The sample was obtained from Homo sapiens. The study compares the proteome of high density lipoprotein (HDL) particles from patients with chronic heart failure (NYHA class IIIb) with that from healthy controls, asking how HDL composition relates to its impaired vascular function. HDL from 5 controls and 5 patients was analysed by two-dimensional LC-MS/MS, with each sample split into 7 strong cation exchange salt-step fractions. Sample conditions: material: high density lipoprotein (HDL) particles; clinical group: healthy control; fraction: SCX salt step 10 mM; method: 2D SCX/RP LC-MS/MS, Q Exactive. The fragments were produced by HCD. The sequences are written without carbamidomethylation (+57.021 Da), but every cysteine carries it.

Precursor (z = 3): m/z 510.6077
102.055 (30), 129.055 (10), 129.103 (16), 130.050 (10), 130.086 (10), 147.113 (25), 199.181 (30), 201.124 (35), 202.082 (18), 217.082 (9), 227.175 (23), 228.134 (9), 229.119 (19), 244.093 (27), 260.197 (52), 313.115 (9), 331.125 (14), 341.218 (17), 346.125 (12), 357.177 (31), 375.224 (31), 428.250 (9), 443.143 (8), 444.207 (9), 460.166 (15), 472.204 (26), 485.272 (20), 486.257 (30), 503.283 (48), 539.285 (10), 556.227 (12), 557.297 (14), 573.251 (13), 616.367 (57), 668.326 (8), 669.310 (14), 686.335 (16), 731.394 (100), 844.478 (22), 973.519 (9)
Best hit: ILNSEELDIQDLK
Estimated confidence: almost certain, 99%
Not ruled out: none
Modifications: none
Matched intensity: 94%
Taxon: Homo sapiens
Interpreted peaks: 147.113: y1, 260.197: y2, 375.224: y3, 503.283: y4, 616.367: y5, 731.394: y6, 844.478: y7, 973.519: y8, 227.175: b2, 341.218: b3, 428.250: b4, 557.297: b5, 686.335: b6, 129.103: y1-H2O, 130.086: y1-NH3, 485.272: y4-H2O, 486.257: y4-NH3, 539.285: b5-H2O, 668.326: b6-H2O, 669.310: b6-NH3, 199.181: a2, 201.124: internal LD-CO, 202.082: internal NS, 217.082: internal SE, 228.134: internal LN, 229.119: internal LD, 244.093: internal QD, 313.115: internal NSE-H2O, 331.125: internal NSE, 346.125: internal SEE, 357.177: internal DIQ, 444.207: internal LNSE, 460.166: internal NSEE, 472.204: internal DIQD, 102.055: imm(E)